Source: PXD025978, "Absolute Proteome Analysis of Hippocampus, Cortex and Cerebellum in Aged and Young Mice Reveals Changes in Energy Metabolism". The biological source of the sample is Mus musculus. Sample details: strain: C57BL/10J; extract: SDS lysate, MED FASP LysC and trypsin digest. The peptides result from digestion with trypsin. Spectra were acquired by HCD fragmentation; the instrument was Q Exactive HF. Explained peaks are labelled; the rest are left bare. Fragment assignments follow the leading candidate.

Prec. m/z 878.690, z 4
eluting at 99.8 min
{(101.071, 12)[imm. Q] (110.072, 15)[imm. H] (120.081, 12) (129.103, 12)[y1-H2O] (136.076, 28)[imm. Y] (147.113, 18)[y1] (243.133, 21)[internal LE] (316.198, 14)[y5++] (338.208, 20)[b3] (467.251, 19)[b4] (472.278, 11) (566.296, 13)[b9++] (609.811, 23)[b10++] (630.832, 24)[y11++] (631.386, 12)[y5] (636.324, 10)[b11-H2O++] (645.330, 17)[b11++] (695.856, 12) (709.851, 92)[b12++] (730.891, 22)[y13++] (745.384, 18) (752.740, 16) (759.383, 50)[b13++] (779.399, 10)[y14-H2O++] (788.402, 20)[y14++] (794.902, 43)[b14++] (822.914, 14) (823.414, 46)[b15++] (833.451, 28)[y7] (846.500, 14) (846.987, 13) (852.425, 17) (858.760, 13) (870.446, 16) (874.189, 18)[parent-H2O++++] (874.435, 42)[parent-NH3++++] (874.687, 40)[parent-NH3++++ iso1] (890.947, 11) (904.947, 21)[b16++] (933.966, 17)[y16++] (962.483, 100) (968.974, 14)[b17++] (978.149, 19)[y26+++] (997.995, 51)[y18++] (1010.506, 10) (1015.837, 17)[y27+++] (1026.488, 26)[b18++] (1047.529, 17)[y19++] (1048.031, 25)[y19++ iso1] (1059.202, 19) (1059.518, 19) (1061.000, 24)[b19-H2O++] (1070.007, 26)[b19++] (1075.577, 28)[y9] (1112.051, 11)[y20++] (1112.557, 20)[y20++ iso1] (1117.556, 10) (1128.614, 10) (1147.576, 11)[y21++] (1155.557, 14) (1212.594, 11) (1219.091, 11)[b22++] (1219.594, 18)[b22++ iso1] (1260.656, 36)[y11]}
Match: (pyro)-QILELEERHSAEVAGYQDSIGQLESDLRNTK, probability 99%
Mods: cyclisation to pyroglutamate on the N-terminus
Calculated monoisotopic mass: 3510.7227 Da
Share of listed intensity explained: 75%
Cleavages seen: 19 of 30